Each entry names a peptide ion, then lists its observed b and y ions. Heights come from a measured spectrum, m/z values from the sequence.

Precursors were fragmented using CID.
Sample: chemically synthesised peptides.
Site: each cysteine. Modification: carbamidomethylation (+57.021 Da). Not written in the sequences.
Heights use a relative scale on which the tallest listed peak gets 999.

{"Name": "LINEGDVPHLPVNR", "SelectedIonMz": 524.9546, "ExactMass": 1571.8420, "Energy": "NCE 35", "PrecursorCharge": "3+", "ms2": {"175.119": [5, "y1"], "227.175": [102, "b2"], "243.145": [5, "y4^2"], "289.162": [2, "y2"], "341.218": [22, "b3"], "368.217": [26, "y6^2"], "388.230": [3, "y3"], "416.743": [41, "y7^2"], "466.277": [67, "y8^2"], "470.261": [31, "b4"], "485.283": [48, "y4"], "488.248": [16, "b9^2"], "527.282": [1, "b5"], "544.790": [9, "b10^2"], "552.301": [107, "y10^2"], "593.317": [5, "b11^2"], "598.367": [9, "y5"], "616.823": [68, "y11^2"], "642.309": [27, "b6"], "673.844": [999, "y12^2"], "699.872": [5, "b13^2"], "730.386": [51, "y13^2"], "735.426": [37, "y6"], "741.378": [6, "b7"], "832.479": [27, "y7"], "838.430": [9, "b8"], "931.547": [6, "y8"], "975.489": [1, "b9"], "1046.574": [1, "y9"], "1088.573": [1, "b10"], "1103.596": [1, "y10"]}}

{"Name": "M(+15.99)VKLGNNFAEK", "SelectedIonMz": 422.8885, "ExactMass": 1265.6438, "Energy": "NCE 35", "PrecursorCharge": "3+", "ms2": {"147.113": [101, "y1"], "174.100": [5, "y3^2"], "188.107": [1, "b3^2"], "244.649": [14, "b4^2"], "247.111": [156, "b2"], "247.634": [156, "y4^2"], "273.159": [11, "b5^2"], "276.155": [124, "y2"], "304.656": [72, "y5^2"], "330.181": [70, "b6^2"], "347.193": [999, "y3"], "361.677": [46, "y6^2"], "375.206": [87, "b3"], "387.202": [327, "b7^2"], "390.188": [132, "y7^2"], "446.730": [348, "y8^2"], "460.737": [194, "b8^2"], "488.290": [61, "b4"], "494.261": [452, "y4"], "496.255": [81, "b9^2"], "510.777": [489, "y9^2"], "545.312": [54, "b5"], "560.311": [286, "y10^2"], "560.776": [286, "b10^2"], "608.304": [130, "y5"], "659.354": [127, "b6"], "722.347": [23, "y6"], "773.397": [108, "b7"], "779.368": [11, "y7"], "892.452": [11, "y8"], "920.466": [9, "b8"], "991.503": [2, "b9"]}}

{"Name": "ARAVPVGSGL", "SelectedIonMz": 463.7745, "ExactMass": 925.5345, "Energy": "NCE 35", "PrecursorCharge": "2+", "ms2": {"132.102": [6, "y1"], "189.123": [158, "y2"], "228.146": [7, "b2"], "248.156": [1, "b5^2"], "276.155": [56, "y3"], "297.690": [5, "b6^2"], "299.183": [6, "b3"], "326.200": [10, "b7^2"], "333.177": [162, "y4"], "369.716": [104, "b8^2"], "398.227": [999, "b9^2"], "398.251": [999, "b4"], "428.256": [1, "y9^2"], "432.245": [20, "y5"], "495.304": [12, "b5"], "529.298": [744, "y6"], "594.372": [392, "b6"], "628.366": [5, "y7"], "651.394": [113, "b7"], "699.404": [12, "y8"], "738.426": [321, "b8"], "795.447": [183, "b9"], "855.505": [1, "y9"]}}

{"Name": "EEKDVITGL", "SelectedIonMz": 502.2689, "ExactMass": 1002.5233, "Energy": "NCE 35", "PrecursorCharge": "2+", "ms2": {"189.123": [414, "y2"], "251.611": [1, "b4^2"], "259.092": [14, "b2"], "290.171": [999, "y3"], "301.145": [1, "b5^2"], "373.226": [4, "y7^2"], "387.187": [10, "b3"], "403.255": [233, "y4"], "408.211": [16, "b7^2"], "436.722": [84, "b8^2"], "502.214": [2, "b4"], "502.324": [2, "y5"], "601.283": [46, "b5"], "617.350": [18, "y6"], "714.367": [205, "b6"], "745.445": [61, "y7"], "815.415": [118, "b7"], "872.436": [62, "b8"], "874.488": [5, "y8"]}}

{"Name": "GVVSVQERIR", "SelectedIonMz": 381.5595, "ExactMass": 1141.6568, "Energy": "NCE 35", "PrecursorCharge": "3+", "ms2": {"157.097": [82, "b2"], "175.119": [1, "y1"], "256.166": [30, "b3"], "287.177": [1, "y4^2"], "288.203": [2, "y2"], "343.198": [12, "b4"], "351.206": [9, "y5^2"], "400.741": [32, "y6^2"], "442.266": [3, "b5"], "444.257": [231, "y7^2"], "444.304": [231, "y3"], "484.780": [9, "b9^2"], "493.791": [999, "y8^2"], "543.325": [1, "y9^2"], "570.325": [1, "b6"], "573.347": [1, "y4"]}}